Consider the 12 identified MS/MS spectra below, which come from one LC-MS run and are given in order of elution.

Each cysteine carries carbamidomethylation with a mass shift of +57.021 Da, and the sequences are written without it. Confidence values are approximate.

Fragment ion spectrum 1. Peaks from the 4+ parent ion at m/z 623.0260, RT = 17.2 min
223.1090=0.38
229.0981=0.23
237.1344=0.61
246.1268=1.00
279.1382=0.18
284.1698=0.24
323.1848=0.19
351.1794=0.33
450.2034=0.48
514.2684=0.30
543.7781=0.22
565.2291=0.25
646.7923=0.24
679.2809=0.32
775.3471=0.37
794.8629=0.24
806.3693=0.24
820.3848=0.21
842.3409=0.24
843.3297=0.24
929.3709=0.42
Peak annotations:
450.2034	y4
565.2291	y5 +N(deam)
679.2809	y6 +N
842.3409	y7 +Y
929.3709	y8 +S
237.1344	b2 +VH
351.1794	b3 +N
543.7781	b10(2+)
323.1848	a3
Assignment: VHNNVHISANSNDGTSYNN(deam)GMDK - 90%
Modified residues: deamidation on N19
Precursor error: +3.0 ppm
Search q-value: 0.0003
Residues whose order the peaks leave open: V1-H2, N4-N10, S11-T15, G20-K23

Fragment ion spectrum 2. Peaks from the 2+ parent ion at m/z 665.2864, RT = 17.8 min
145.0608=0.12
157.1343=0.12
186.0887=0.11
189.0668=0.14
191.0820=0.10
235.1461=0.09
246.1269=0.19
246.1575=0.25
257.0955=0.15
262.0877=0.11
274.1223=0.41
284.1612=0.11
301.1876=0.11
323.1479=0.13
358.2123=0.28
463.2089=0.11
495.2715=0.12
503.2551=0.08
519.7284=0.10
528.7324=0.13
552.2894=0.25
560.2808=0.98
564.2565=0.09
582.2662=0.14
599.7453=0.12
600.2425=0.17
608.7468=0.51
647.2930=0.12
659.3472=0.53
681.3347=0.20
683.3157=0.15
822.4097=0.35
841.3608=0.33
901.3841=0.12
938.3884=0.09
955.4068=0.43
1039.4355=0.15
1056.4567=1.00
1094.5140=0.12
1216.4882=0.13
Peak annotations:
301.1876	y3 +GPK
358.2123	y4 +G
495.2715	y5 +H
552.2894	y6 +G
681.3347	y7 +E
841.3608	y8 +C
955.4068	y9 +N
1056.4567	y10 +T
528.7324	y10(2+)
1216.4882	y11 +C
608.7468	y11(2+)
274.1223	b2 +IC
284.1612	y3-NH3
938.3884	y9-NH3
1039.4355	y10-NH3
519.7284	y10-H2O(2+)
599.7453	y11-H2O(2+)
246.1269	a2
262.0877	int. CT
600.2425	y11-H2O(2+) isotope
Assignment: ICTNCEGHGGPK - 90%
Modified residues: only the fixed ones
Precursor error: -1.4 ppm
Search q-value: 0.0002
Residues whose order the peaks leave open: G10-K12

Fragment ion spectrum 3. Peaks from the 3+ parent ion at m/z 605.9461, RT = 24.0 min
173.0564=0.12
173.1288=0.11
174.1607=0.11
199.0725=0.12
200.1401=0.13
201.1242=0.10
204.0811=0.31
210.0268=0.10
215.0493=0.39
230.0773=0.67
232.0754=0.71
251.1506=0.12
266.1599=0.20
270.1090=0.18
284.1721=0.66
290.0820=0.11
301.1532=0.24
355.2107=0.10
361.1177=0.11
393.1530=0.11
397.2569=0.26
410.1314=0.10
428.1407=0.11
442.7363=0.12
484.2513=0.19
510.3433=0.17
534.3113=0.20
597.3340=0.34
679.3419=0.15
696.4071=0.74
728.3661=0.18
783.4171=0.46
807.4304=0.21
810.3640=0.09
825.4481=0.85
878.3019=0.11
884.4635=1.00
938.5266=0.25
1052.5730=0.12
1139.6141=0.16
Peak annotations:
284.1721	y2 +HK
397.2569	y3 +L
510.3433	y4 +I
696.4071	y6 +GE
825.4481	y7 +E
938.5266	y8 +I
1052.5730	y9 +N
1139.6141	y10 +S
728.3661	y14(2+)
232.0754	b2 +AC
361.1177	b3 +E
878.3019	b9
266.1599	y2-H2O
807.4304	y7-H2O
204.0811	a2
173.0564	int. N(deam)G
230.0773	int. N(deam)GG
251.1506	int. LH
290.0820	int. CE
Assignment: ACEN(deam)GGSSNIEGEILHK - 90%
Modified residues: deamidation on N4
Precursor error: +3.3 ppm
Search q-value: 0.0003
Residues whose order the peaks leave open: A1-C2, N4-S7, G12-E13, H16-K17

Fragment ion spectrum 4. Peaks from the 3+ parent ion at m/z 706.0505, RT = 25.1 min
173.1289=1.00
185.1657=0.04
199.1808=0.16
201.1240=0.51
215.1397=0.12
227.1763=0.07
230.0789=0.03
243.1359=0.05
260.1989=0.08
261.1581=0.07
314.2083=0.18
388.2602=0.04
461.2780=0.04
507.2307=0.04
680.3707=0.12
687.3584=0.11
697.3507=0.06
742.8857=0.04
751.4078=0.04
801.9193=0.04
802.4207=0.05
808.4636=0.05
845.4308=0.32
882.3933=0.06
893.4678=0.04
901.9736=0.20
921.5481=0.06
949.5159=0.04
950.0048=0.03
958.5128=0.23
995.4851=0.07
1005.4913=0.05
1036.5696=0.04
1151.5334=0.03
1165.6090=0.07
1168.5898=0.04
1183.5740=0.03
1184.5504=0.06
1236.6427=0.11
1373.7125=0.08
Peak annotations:
260.1989	y2 +LK
388.2602	y3 +Q
680.3707	y5 +YE
808.4636	y6 +K
921.5481	y7 +I
461.2780	y7(2+)
1036.5696	y8 +D
1165.6090	y9 +E
1236.6427	y10 +A
1373.7125	y11 +H
687.3584	y11(2+)
801.9193	y13(2+) +TQ
845.4308	y14(2+) +S
901.9736	y15(2+) +I
958.5128	y16(2+) +L
201.1240	b2 +TV
314.2083	b3 +L
742.8857	y12-NH3(2+)
893.4678	y15-NH3(2+)
949.5159	y16-H2O(2+)
950.0048	y16-NH3(2+)
173.1289	a2
199.1808	int. LI-CO
227.1763	int. LI
802.4207	y13(2+) isotope
Assignment: TVLISTQHAEDIKYEQLK - 99%
Modified residues: none
Precursor error: +4.0 ppm
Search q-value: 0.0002
Residues whose order the peaks leave open: T1-V2, T6-Q7, Y14-E15, L17-K18

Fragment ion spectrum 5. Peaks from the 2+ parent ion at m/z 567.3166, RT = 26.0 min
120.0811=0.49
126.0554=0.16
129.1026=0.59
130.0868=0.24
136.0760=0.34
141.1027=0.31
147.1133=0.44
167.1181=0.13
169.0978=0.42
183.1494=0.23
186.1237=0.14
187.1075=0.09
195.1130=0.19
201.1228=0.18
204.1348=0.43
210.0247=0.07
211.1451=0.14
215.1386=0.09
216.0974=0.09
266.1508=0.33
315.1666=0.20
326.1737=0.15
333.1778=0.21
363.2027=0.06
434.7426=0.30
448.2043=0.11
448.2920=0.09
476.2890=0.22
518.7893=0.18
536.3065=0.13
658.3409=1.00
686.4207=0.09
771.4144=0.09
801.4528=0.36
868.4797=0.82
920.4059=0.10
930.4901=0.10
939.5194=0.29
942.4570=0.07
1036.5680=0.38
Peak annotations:
147.1133	y1 +K
204.1348	y2 +G
333.1778	y3 +E
448.2043	y4 +D
658.3409	y6 +PL
868.4797	y8 +PL
434.7426	y8(2+)
939.5194	y9 +A
1036.5680	y10 +P
518.7893	y10(2+)
195.1130	b2 +PP
266.1508	b3 +A
363.2027	b4 +P
476.2890	b5 +L
686.4207	b7 +PL
801.4528	b8 +D
930.4901	b9 +E
129.1026	y1-H2O
130.0868	y1-NH3
186.1237	y2-H2O
187.1075	y2-NH3
315.1666	y3-H2O
167.1181	a2
448.2920	a5
141.1027	int. PA-CO
169.0978	int. PA
183.1494	int. PL-CO
211.1451	int. PL
326.1737	int. PLD
536.3065	int. PLPLD
Assignment: PPAPLPLDEGK - 99%
Modified residues: none
Precursor error: +5.1 ppm
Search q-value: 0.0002
Residues whose order the peaks leave open: P6-L7

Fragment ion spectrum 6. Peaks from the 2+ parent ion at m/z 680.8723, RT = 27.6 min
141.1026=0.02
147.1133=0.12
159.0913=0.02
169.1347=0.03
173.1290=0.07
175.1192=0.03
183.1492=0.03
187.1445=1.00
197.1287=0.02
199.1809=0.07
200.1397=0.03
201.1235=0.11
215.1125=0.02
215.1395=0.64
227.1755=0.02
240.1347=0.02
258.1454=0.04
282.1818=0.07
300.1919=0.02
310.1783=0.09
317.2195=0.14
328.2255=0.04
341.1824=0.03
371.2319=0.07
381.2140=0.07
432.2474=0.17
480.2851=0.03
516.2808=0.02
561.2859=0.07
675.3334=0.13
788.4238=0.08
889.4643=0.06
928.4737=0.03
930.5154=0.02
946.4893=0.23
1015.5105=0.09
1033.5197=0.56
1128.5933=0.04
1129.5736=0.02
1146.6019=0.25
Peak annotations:
147.1133	y1 +K
317.2195	y3 +GI
432.2474	y4 +N(deam)
561.2859	y5 +E
675.3334	y6 +N
788.4238	y7 +L
889.4643	y8 +T
946.4893	y9 +G
1033.5197	y10 +S
1146.6019	y11 +I
215.1395	b2 +TL
328.2255	b3 +I
300.1919	y3-NH3
928.4737	y9-H2O
1015.5105	y10-H2O
1128.5933	y11-H2O
1129.5736	y11-NH3
197.1287	b2-H2O
187.1445	a2
173.1290	int. IS-CO
199.1809	int. LI-CO
201.1235	int. IS
227.1755	int. LI
240.1347	int. ISG-H2O
258.1454	int. ISG
371.2319	int. LISG
Assignment: TLISGTLNEN(deam)GIK - 99%
Modified residues: deamidation on N10
Precursor error: +4.0 ppm
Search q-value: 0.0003
Residues whose order the peaks leave open: T1-L2, G11-I12

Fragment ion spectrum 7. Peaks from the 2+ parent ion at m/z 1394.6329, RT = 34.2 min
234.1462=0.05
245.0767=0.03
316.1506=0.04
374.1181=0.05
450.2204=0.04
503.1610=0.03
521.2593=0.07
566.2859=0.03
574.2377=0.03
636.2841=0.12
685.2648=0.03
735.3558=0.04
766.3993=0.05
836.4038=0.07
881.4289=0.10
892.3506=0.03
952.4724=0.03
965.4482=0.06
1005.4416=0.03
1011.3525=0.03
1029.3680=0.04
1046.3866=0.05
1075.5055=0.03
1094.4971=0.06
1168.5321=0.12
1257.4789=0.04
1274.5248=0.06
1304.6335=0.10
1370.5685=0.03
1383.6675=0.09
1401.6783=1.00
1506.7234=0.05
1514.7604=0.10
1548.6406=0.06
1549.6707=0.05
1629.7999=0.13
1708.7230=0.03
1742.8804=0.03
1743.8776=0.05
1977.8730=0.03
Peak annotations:
234.1462	y2 +SK
450.2204	y4 +TD
521.2593	y5 +A
636.2841	y6 +D
735.3558	y7 +V
836.4038	y8 +T
965.4482	y9 +E
1094.4971	y10 +E
1304.6335	y12 +PL
1401.6783	y13 +P
1514.7604	y14 +L
1629.7999	y15 +D
1742.8804	y16 +I
316.1506	b3 +SID
574.2377	b5 +EE
1046.3866	b9
1274.5248	b11 +ID
1383.6675	y13-H2O
685.2648	b6-H2O
1029.3680	b9-NH3
1257.4789	b11-NH3
1370.5685	b12-NH3
245.0767	int. DE
503.1610	int. DEEE
566.2859	int. PPLEE
1743.8776	y16 isotope
Assignment: SIDEEENNDIDLPPLEETVDATDSK - 99%
Modified residues: none
Precursor error: +2.0 ppm
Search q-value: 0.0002
Residues whose order the peaks leave open: S1-D3, E6-D9, P14-L15, T22-D23, S24-K25

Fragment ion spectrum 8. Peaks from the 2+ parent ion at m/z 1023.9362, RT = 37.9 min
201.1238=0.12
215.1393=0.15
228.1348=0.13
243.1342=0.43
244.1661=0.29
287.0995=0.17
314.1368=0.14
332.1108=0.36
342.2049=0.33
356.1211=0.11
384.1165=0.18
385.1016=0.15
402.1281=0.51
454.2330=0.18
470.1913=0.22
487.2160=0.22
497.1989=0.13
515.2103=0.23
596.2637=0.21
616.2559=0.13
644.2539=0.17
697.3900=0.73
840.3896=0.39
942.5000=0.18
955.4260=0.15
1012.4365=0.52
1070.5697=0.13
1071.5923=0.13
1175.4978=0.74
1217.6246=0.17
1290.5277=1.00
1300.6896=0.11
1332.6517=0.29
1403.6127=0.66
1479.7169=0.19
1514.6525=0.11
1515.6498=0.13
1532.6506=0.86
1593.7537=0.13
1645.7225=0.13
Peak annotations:
596.2637	y4
840.3896	y6 +MI
955.4260	y7 +D
1012.4365	y8 +G
1175.4978	y9 +Y
1290.5277	y10 +D
1403.6127	y11 +I
1532.6506	y12 +E
1645.7225	y13 +I
287.0995	b3 +N(deam)GN
402.1281	b4 +D
515.2103	b5 +I
644.2539	b6 +E
1514.6525	y12-H2O
384.1165	b4-H2O
385.1016	b4-NH3
497.1989	b5-H2O
487.2160	a5
616.2559	a6
215.1393	int. IE-CO
228.1348	int. IN
243.1342	int. IE
1515.6498	y12-H2O isotope
Assignment: N(deam)GNDIEIDYGDMINCFR - 85%; or NGN(deam)DIEIDYGDMINCFR - 10%
Modified residues: deamidation on N1
Precursor error: +5.8 ppm
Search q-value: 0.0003
Residues whose order the peaks leave open: N1-N3, M12-I13, N14-R17

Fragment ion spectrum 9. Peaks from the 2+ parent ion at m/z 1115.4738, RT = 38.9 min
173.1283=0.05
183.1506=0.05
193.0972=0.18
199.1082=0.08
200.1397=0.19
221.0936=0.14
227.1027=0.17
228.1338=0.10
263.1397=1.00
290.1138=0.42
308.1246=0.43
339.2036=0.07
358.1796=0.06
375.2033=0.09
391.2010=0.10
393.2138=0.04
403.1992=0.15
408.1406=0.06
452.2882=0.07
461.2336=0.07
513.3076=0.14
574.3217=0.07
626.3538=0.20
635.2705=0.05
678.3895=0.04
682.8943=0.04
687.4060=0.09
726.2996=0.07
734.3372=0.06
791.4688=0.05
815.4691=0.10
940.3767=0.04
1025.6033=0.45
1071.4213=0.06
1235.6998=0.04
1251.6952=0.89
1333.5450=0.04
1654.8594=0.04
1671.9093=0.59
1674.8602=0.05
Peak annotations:
263.1397	y2 +PF
1333.5450	y11
228.1338	b2 +NL
391.2010	b3 +Y
635.2705	b5 +ED
734.3372	b6 +V
200.1397	a2
408.1406	int. YED
Assignment: NLYEDVYSEEKGDMYMPF - 85%
Modified residues: none
Precursor error: +2.2 ppm
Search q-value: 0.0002
Residues whose order the peaks leave open: N1-L2, E4-D5, S8-M16, P17-F18

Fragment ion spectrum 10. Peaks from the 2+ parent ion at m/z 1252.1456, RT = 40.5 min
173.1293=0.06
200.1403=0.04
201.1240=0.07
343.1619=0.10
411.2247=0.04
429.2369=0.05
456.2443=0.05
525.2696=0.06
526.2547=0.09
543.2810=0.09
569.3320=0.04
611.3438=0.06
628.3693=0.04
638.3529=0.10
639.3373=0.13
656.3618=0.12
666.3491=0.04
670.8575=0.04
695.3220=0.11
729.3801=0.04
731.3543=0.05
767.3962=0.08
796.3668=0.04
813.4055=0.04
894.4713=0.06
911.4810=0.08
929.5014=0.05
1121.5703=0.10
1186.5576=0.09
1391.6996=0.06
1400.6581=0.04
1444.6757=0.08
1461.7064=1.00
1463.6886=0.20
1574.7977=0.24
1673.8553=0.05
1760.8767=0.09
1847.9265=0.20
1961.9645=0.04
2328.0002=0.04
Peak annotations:
666.3491	y5
767.3962	y6 +T
1121.5703	y7 +K(bio)
1461.7064	y10 +PNE
731.3543	y10(2+)
1574.7977	y11 +I
1673.8553	y12 +V
1760.8767	y13 +S
1847.9265	y14 +S
201.1240	b2 +SI
429.2369	b4 +LD
543.2810	b5 +N
656.3618	b6 +I
929.5014	b9 +SSV
1444.6757	y10-NH3
411.2247	b4-H2O
525.2696	b5-H2O
526.2547	b5-NH3
638.3529	b6-H2O
639.3373	b6-NH3
813.4055	b8-NH3
911.4810	b9-H2O
173.1293	a2
628.3693	a6
343.1619	int. LDN
456.2443	int. ILDN
695.3220	int. PNEK(bio)
796.3668	int. PNEK(bio)T
Assignment: SILDNISSVIPNEK(bio)TYNLEK - 90%
Modified residues: biotinylation on K14
Precursor error: +3.6 ppm
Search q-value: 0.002
Residues whose order the peaks leave open: S1-I2, L3-D4, P11-E13, Y16-K20

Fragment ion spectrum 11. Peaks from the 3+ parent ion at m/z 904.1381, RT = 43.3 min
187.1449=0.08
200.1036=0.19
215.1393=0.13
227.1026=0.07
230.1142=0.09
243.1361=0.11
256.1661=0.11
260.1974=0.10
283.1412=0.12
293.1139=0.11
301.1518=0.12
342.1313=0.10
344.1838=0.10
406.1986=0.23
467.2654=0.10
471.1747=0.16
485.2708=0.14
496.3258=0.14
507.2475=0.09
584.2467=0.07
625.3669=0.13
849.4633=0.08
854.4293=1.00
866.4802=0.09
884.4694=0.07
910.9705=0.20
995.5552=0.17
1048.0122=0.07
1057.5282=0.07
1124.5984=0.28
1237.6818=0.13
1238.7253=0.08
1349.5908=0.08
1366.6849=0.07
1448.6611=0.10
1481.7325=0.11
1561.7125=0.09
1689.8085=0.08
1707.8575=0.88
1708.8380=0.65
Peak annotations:
260.1974	y2 +IK
496.3258	y4 +HV
625.3669	y5 +E
995.5552	y8 +EQL
1124.5984	y9 +E
1237.6818	y10 +I
1707.8575	y14
854.4293	y14(2+)
910.9705	y15(2+) +L
256.1661	b3 +AIA
485.2708	b5 +QT
1048.0122	y17-H2O(2+)
467.2654	b5-H2O
187.1449	int. TI-CO
200.1036	int. AQ
215.1393	int. TI
227.1026	int. PE
230.1142	int. QT
243.1361	int. IE
283.1412	int. AQT-H2O
293.1139	int. EY
301.1518	int. AQT
342.1313	int. PED
344.1838	int. TIE
406.1986	int. IEY
471.1747	int. PEDE
507.2475	int. TIEY
Assignment: AIAQTIEYLPEDEIEEQLEHVIK - 99%
Modified residues: none
Precursor error: +6.5 ppm
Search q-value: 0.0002
Residues whose order the peaks leave open: A1-A3, Q4-T5, I6-Y8, P10-E13, E16-L18, H20-V21, I22-K23

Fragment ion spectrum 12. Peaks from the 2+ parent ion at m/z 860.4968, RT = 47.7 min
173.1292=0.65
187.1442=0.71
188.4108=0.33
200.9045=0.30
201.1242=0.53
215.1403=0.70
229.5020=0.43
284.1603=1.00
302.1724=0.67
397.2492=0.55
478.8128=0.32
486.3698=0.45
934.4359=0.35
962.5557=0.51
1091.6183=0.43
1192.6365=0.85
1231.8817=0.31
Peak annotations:
486.3698	y4
962.5557	y8
1091.6183	y9 +E
1192.6365	y10 +T
201.1242	b2 +SL
302.1724	b3 +T
284.1603	b3-H2O
397.2492	b4-H2O
173.1292	a2
187.1442	int. LT-CO
215.1403	int. LT
Assignment: SLTLLTEFDDVILIK - 90%
Modified residues: none
Precursor error: +4.9 ppm
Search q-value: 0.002
Residues whose order the peaks leave open: S1-L2, F8-V11, I12-K15

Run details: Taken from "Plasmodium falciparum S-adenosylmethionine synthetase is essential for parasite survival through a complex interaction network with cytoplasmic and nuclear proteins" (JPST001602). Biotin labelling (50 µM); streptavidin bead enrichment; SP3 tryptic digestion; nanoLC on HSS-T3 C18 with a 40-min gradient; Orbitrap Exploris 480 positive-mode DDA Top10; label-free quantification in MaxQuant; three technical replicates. Sample details: organism: Plasmodium falciparum; strain: NF54; extract: streptavidin pull-down of biotinylated proteins; method: nanoLC-MS/MS Orbitrap Exploris 480 DDA positive mode. Digestion was done with trypsin. Peptide fragmentation: HCD.